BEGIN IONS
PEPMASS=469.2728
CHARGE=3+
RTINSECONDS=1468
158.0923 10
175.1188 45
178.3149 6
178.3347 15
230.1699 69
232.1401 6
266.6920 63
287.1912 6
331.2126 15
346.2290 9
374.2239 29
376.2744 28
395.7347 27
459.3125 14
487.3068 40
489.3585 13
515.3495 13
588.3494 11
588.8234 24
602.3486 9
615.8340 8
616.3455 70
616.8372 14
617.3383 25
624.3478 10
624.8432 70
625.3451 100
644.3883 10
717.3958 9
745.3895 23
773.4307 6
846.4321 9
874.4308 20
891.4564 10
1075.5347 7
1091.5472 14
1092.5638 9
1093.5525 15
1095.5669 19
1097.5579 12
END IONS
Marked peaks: 158.0923 -> y1-NH3, 175.1188 -> y1, 230.1699 -> intact tag, 266.6920 -> y2++, 287.1912 -> b1, 331.2126 -> y3++, 346.2290 -> a2, 374.2239 -> b2, 395.7347 -> y4++, 459.3125 -> a3, 487.3068 -> b3, 515.3495 -> y2-NH3, 616.3455 -> b4, 644.3883 -> y3-NH3, 717.3958 -> a5, 745.3895 -> b5, 773.4307 -> y4-NH3, 874.4308 -> b6
Best candidate: (tmt)-GSLEEEK(tmt)R (very high)
PTMs: a TMT 6/10/11-plex tag on the N-terminus and a TMT 6/10/11-plex tag on K7; Formula: C54[13C]8H106N14[15N]2O20; Calculated monoisotopic mass: 1404.7978 Da; Error: -0.9 ppm; Backbone bonds with an ion: 7 of 7; Protein match: Nuclear mitotic apparatus protein 1 (NUMA1, Q14980); Protein positions: 716-723; Protein's organism: Homo sapiens; Measured neutral mass: 1404.797 Da

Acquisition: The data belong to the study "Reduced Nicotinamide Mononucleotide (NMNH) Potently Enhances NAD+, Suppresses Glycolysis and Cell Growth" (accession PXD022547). Species sampled: Homo sapiens. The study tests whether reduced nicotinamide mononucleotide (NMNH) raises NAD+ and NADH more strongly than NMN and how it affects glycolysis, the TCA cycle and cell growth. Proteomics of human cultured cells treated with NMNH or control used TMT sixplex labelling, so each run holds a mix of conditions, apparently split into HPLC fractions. Sample conditions: material: cultured cells. enzyme=trypsin. The mass spectrometer used was Orbitrap Fusion Lumos, with HCD as the fragmentation method.